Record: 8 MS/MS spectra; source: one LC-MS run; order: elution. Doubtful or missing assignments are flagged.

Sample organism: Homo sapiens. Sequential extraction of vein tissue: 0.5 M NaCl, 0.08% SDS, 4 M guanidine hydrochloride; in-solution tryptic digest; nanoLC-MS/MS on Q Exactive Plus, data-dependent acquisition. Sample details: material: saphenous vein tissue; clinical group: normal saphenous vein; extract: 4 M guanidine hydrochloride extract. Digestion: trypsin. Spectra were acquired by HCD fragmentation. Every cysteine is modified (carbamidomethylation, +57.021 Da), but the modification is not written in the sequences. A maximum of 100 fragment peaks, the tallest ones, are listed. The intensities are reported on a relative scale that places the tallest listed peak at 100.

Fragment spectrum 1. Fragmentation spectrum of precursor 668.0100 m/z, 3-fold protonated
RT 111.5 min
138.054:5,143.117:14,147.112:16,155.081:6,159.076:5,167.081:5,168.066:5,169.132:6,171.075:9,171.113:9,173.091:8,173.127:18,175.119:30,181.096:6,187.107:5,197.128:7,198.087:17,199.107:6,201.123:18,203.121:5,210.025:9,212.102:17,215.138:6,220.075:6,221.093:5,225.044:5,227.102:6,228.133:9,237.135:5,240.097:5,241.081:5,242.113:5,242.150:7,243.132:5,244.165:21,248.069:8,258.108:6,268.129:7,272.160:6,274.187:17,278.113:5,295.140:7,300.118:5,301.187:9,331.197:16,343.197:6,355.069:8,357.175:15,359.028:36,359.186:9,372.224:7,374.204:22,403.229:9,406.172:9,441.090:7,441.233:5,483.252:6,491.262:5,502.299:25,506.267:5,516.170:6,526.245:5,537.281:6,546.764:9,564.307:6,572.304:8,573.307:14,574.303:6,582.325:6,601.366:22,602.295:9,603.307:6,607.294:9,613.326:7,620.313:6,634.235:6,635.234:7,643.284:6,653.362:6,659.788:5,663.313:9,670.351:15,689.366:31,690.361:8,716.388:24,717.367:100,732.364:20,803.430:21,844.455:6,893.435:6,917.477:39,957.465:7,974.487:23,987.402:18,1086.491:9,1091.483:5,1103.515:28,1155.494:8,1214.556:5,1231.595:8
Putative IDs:
1. GTGLTAVAVQEGNSDVVEVR as its M+1 isotope, probability 80%
2. GTGLTAVAVQ[Deamidated]EGNSDVVEVR, probability 10%
Peak annotations (first sequence):
175.12,y(1)
274.19,y(2)
403.23,y(3)
502.30,y(4)
601.37,y(5)
301.19,y(5) 2+
716.39,y(6)
803.43,y(7)
917.48,y(8)
974.49,y(9)
1103.52,y(10)
1231.60,y(11)
159.08,b(2)
957.47,y(9)-NH3
1086.49,y(10)-NH3
1214.56,y(11)-NH3
607.29,y(11)-H2O 2+
198.09,b(3)-H2O
483.25,b(6)-H2O
582.33,b(7)-H2O
653.36,b(8)-H2O
242.15,int(AVA)
272.16,int(TGL)
343.20,int(GLTA)
357.18,int(VQE)

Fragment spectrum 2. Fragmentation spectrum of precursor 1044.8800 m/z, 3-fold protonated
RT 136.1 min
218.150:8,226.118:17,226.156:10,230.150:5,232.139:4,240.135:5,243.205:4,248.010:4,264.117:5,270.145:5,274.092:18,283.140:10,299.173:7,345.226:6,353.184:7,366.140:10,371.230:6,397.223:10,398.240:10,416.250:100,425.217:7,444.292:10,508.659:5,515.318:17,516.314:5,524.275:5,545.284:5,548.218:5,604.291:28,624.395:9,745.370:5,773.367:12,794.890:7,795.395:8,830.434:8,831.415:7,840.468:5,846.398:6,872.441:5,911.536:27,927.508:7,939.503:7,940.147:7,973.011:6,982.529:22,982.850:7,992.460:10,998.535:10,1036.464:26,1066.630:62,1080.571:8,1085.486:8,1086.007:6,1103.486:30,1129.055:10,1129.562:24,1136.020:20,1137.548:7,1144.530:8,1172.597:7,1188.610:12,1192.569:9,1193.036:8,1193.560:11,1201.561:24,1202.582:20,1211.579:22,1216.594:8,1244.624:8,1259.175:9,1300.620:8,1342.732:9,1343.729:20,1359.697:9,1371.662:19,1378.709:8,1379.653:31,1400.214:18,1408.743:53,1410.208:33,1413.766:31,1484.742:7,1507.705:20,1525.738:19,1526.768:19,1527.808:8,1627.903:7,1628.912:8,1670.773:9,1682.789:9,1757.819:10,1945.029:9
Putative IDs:
1. STKPTTSSALDVSETTLASSEKPWIVPTAK, probability 90%
Explained intensity: 30%
Order not fixed by the main ion series: S1-K3, P4-V12, S13-T15, T16-L17, S19-K22, P23-I25, P27-T28, A29-K30
Peak annotations:
218.15,y(2)
416.25,y(4)
515.32,y(5)
911.54,y(8)
1342.73,y(12)
1413.77,y(13)
1627.90,y(15)
1945.03,y(18)
973.01,y(18) 2+
1408.74,y(27) 2+
1188.61,b(12)
398.24,y(4)-H2O
1400.21,y(27)-NH3 2+
299.17,b(3)-H2O
773.37,b(8)-NH3
794.89,b(16)-H2O 2+
270.15,int(PTA)
397.22,int(PWI)
795.40,b(16)-H2O 2+ isotope
1628.91,y(15) isotope

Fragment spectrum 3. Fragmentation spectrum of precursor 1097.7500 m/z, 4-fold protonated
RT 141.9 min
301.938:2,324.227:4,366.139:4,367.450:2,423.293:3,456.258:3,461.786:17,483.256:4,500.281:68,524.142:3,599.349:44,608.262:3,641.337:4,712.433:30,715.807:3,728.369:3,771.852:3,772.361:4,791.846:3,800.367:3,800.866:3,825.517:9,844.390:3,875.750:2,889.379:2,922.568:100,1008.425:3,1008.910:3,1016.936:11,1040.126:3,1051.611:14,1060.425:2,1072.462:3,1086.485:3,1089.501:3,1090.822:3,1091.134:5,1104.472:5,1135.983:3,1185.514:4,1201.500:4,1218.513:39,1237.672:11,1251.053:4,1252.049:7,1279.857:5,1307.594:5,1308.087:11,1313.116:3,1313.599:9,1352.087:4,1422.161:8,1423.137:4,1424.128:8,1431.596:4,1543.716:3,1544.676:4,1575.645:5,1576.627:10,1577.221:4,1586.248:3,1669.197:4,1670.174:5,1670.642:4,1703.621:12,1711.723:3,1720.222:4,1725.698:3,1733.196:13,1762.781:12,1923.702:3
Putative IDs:
1. VRAEGQSCESNPNLGYPCNHVMLSCCEGEEPLIVPEVR as its M+1 isotope, probability 90%
Explained intensity: 72%
Order not fixed by the main ion series: V1-E4, G5-Q6, C8-S10, P12-L14, P17-H20, S24-E27, G28-E29, P35-R38
Peak annotations:
500.28,y(4)
599.35,y(5)
712.43,y(6)
825.52,y(7)
922.57,y(8)
461.79,y(8) 2+
1051.61,y(9)
1237.67,y(11)
1423.14,y(24) 2+
456.26,b(4)
641.34,b(6)
728.37,b(7)
1104.47,b(10)
1218.51,b(11)
771.85,b(14) 2+
800.37,b(15) 2+
1762.78,b(16)
1135.98,b(20) 2+
1185.51,b(21) 2+
1251.05,b(22) 2+
1307.59,b(23) 2+
1575.65,b(27) 2+
1733.20,b(30) 2+
483.26,y(4)-NH3
1201.50,b(11)-NH3
791.85,b(15)-NH3 2+
324.23,int(PLI)
423.29,int(PLIV)
608.26,int(PCNHV)
772.36,b(14) 2+ isotope
800.87,b(15) 2+ isotope
1308.09,b(23) 2+ isotope

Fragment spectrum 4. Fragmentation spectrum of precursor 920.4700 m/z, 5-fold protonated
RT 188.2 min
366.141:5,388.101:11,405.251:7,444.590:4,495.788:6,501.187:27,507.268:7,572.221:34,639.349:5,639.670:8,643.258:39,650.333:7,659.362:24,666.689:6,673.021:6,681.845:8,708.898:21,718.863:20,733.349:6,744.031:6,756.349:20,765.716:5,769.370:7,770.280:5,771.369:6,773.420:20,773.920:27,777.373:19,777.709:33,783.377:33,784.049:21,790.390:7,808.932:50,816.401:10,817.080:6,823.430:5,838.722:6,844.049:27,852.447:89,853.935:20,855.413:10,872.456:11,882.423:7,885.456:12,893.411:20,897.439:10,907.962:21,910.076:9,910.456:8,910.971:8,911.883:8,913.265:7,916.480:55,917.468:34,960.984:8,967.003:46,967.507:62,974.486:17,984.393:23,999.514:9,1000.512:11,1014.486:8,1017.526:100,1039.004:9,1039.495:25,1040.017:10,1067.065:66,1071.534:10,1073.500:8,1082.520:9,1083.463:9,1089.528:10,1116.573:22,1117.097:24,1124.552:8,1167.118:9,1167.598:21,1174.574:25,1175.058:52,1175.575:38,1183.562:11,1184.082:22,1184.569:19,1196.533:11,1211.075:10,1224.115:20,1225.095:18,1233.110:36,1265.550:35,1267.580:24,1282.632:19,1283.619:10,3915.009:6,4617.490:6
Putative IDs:
1. KNREELDKYWSQQIEESTTVVTTQSAEVGAAETTLTELRR as its M+1 isotope, probability 90%
Explained intensity: 48%
Order not fixed by the main ion series: K1-D7, Y9-W10, S11-E15, G29-R40
Peak annotations:
659.36,y(12) 2+
708.90,y(13) 2+
773.42,y(14) 2+
808.93,y(15) 2+
852.45,y(16) 2+
916.48,y(17) 2+
967.00,y(18) 2+
1017.53,y(19) 2+
1067.07,y(20) 2+
1167.12,y(22) 2+
885.46,b(7)
507.27,b(8) 2+
681.85,b(10) 2+
974.49,b(15) 2+
1039.00,b(16) 2+
1082.52,b(17) 2+
1183.56,b(19) 2+
1233.11,b(20) 2+
1282.63,b(21) 2+
855.41,b(21) 3+
907.96,y(17)-NH3 2+
1073.50,b(17)-H2O 2+
1124.55,b(18)-NH3 2+
1174.57,b(19)-H2O 2+
1175.06,b(19)-NH3 2+
1224.12,b(20)-H2O 2+
773.92,y(14) 2+ isotope
967.51,y(18) 2+ isotope

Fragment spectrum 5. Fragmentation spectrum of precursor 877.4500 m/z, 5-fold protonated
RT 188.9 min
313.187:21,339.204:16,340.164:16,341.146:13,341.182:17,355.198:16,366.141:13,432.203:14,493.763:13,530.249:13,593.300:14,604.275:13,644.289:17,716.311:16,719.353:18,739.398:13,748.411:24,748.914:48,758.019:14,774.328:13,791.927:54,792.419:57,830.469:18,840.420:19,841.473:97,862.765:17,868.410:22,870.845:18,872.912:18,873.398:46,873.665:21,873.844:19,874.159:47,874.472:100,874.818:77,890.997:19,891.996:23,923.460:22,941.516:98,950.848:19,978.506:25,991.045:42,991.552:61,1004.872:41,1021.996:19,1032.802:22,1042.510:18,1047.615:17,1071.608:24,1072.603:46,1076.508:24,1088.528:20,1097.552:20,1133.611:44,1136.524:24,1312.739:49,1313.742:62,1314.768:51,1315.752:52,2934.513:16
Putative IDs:
1. QQTPDKPSPNMFYIDPEKGDIVTVVSPALLDRETLENPK as its M+1 isotope, probability 50%
2. anything else, probability 50%
Peak annotations:
493.76,y(8) 2+
748.41,y(13) 2+
791.93,y(14) 2+
841.47,y(15) 2+
891.00,y(16) 2+
941.52,y(17) 2+
991.05,y(18) 2+
1133.61,y(21) 2+
874.16,y(24) 3+
341.18,y(3)-NH3
739.40,y(13)-H2O 2+
340.16,b(3)-H2O
341.15,b(3)-NH3
1076.51,b(10)-NH3
604.28,b(11)-NH3 2+
872.91,b(15)-H2O 2+
873.40,b(15)-NH3 2+
1136.52,b(20)-NH3 2+
873.67,parent-H2O 5+
873.84,parent-NH3 5+
313.19,int(KPS)
355.20,int(PEK)
748.91,y(13) 2+ isotope
991.55,y(18) 2+ isotope

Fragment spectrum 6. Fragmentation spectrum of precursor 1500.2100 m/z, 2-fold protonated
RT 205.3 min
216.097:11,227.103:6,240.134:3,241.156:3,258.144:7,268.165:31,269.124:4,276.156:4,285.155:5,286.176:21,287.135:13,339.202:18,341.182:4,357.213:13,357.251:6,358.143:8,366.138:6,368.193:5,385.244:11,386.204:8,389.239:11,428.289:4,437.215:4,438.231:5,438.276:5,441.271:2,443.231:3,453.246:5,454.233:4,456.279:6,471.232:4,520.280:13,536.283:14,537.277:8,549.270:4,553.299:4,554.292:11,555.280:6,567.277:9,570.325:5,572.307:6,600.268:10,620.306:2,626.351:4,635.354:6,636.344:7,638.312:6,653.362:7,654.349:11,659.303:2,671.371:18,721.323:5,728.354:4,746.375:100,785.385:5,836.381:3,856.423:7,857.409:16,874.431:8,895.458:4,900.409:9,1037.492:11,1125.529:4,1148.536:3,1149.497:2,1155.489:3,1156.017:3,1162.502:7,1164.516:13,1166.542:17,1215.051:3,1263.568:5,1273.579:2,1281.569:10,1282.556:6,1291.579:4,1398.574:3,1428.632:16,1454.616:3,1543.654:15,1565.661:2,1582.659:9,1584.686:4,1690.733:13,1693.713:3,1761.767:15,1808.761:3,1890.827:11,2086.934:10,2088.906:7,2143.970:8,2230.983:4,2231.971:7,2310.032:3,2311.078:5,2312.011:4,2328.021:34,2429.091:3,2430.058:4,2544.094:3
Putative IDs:
1. VSVVANTPSGPVEAFDFDEYQPEMLEK as its M+1 isotope, probability 90%
Explained intensity: 73%
Order not fixed by the main ion series: V1-V3, P11-V12, P22-E23, E26-K27
Peak annotations:
276.16,y(2)
389.24,y(3)
520.28,y(4)
746.38,y(6)
874.43,y(7)
1037.49,y(8)
1166.54,y(9)
1281.57,y(10)
1428.63,y(11)
1543.65,y(12)
1690.73,y(13)
1761.77,y(14)
1890.83,y(15)
2086.93,y(17)
2143.97,y(18)
2230.98,y(19)
2328.02,y(20)
1164.52,y(20) 2+
2429.09,y(21)
1215.05,y(21) 2+
286.18,b(3)
385.24,b(4)
456.28,b(5)
570.33,b(6)
671.37,b(7)
258.14,y(2)-H2O
728.35,y(6)-H2O
856.42,y(7)-H2O
857.41,y(7)-NH3
1148.54,y(9)-H2O
1149.50,y(9)-NH3
1263.57,y(10)-H2O
2310.03,y(20)-H2O
1156.02,y(20)-NH3 2+
268.17,b(3)-H2O
438.28,b(5)-H2O
553.30,b(6)-NH3
653.36,b(7)-H2O
654.35,b(7)-NH3
895.46,b(10)-NH3
357.25,a(4)
428.29,a(5)
216.10,int(NT)
227.10,int(PE)
269.12,int(ANT-H2O)
285.16,int(VAN)
287.14,int(ANT)
341.18,int(SGPV)
357.21,int(SVVA)
358.14,int(PEM)
386.20,int(VANT)
438.23,int(PSGPV)
567.28,int(PSGPVE)
600.27,int(PEMLE)
659.30,int(PVEAFD)
2231.97,y(19) isotope

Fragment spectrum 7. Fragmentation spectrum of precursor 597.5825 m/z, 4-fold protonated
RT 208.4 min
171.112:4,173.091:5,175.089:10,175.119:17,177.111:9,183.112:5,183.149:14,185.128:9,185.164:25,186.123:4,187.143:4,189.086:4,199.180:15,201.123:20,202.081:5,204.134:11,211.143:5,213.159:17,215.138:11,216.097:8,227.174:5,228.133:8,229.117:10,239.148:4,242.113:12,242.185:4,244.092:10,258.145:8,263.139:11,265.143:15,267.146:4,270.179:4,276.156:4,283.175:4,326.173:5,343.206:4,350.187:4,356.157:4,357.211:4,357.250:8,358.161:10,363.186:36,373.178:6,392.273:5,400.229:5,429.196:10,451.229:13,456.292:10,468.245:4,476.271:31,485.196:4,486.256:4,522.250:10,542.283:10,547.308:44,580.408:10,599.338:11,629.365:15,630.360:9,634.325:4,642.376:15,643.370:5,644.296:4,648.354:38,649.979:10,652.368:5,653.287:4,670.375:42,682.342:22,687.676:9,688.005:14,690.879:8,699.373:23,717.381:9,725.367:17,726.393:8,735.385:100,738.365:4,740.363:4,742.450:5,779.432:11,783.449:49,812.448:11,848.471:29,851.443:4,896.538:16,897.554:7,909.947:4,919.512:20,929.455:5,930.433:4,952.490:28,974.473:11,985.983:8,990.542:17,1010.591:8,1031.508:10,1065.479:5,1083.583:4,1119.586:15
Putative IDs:
1. LKDLEALLNSK[Carbamyl]EAALSTALSEK, probability 99%
Explained intensity: 55%
Order not fixed by the main ion series: L1-K2, L4-E5, S10-K11, E21-K22
Peak annotations:
276.16,y(2)
363.19,y(3)
476.27,y(4)
547.31,y(5)
648.35,y(6)
735.39,y(7)
848.47,y(8)
919.51,y(9)
990.54,y(10)
1119.59,y(11)
242.19,b(2)
357.21,b(3)
599.34,b(5)
670.38,b(6)
783.45,b(7)
896.54,b(8)
1010.59,b(9)
699.37,b(12) 2+
258.15,y(2)-H2O
173.09,y(3)-H2O 2+
717.38,y(7)-H2O
652.37,b(6)-H2O
690.88,b(12)-NH3 2+
726.39,b(13)-NH3 2+
642.38,a(6)
183.11,int(LS-H2O)
185.13,int(AL)
189.09,int(ST)
199.18,int(LL-CO)
201.12,int(LS)
202.08,int(NS)
227.17,int(LL)
228.13,int(LN)
229.12,int(DL)
358.16,int(DLE)
429.20,int(DLEA)
486.26,int(KDLE)

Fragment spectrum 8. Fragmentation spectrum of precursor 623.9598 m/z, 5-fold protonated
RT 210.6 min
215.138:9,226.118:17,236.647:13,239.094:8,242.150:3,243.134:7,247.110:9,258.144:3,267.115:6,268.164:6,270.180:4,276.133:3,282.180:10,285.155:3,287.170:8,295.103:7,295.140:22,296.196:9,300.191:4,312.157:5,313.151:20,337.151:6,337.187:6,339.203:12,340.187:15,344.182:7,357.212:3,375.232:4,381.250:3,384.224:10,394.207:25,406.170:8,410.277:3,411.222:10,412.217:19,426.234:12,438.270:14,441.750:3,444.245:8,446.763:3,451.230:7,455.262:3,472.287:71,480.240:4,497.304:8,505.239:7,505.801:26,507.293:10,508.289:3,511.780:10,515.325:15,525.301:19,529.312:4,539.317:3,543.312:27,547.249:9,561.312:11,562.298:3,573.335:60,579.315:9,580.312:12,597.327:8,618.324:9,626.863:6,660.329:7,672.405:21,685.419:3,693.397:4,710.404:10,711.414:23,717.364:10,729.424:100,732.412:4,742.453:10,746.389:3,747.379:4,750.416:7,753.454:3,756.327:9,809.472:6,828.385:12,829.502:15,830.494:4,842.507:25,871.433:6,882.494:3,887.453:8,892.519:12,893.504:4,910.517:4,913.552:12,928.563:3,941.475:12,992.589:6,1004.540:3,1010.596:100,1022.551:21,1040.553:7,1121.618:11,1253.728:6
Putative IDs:
1. VLGSSVPLEASVLVTIEPAGSVPALGVTPTVR, probability 99%
Explained intensity: 64%
Order not fixed by the main ion series: V1-G3, P7-L8, A10-S11, V12-E17, P18-A19, G20-V22, T30-R32
Peak annotations:
375.23,y(3)
472.29,y(4)
236.65,y(4) 2+
573.34,y(5)
287.17,y(5) 2+
672.41,y(6)
729.42,y(7)
842.51,y(8)
913.55,y(9)
1010.60,y(10)
505.80,y(10) 2+
1253.73,y(13)
711.41,y(15) 2+
270.18,b(3)
357.21,b(4)
444.25,b(5)
543.31,b(6)
753.45,b(8)
882.49,b(9)
1040.55,b(11)
455.26,y(4)-NH3
992.59,y(10)-H2O
339.20,b(4)-H2O
426.23,b(5)-H2O
525.30,b(6)-H2O
1022.55,b(11)-H2O
1121.62,b(12)-H2O
215.14,int(TI)
226.12,int(PAG)
242.15,int(ALG)
243.13,int(LE)
258.14,int(LGS)
268.16,int(VPA)
282.18,int(PAL)
300.19,int(SVL)
313.15,int(PAGS)
340.19,int(PLE)
344.18,int(TIE)
381.25,int(VPAL)
411.22,int(PLEA)
412.22,int(PAGSV)
438.27,int(PALGV)
539.32,int(PALGVT)
597.33,int(PLEASV)